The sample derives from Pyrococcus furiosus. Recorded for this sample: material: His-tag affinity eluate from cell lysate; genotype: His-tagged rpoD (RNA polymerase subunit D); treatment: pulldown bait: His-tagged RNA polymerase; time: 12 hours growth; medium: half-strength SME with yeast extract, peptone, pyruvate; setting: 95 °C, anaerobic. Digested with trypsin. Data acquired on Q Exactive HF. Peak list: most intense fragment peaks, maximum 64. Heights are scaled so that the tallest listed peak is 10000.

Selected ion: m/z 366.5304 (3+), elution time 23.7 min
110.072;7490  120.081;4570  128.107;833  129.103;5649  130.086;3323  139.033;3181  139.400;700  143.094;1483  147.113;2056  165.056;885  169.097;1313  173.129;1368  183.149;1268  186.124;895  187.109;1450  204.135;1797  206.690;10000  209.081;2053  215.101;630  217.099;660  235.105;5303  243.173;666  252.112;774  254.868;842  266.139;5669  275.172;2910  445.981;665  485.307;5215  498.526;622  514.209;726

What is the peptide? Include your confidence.
1) VDFNHPLAGK, 99%

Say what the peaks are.
147.113 y1; 204.135 y2; 275.172 y3; 485.307 y5; 215.101 b2; 129.103 y1-H2O; 130.086 y1-NH3; 186.124 y2-H2O; 187.109 a2; 514.209 int. DFNH; 110.072 imm. H; 120.081 imm. F

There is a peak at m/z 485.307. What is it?
Ion y5 is the peak at m/z 485.307: the last 5 residues (PLAGK), charge 1+.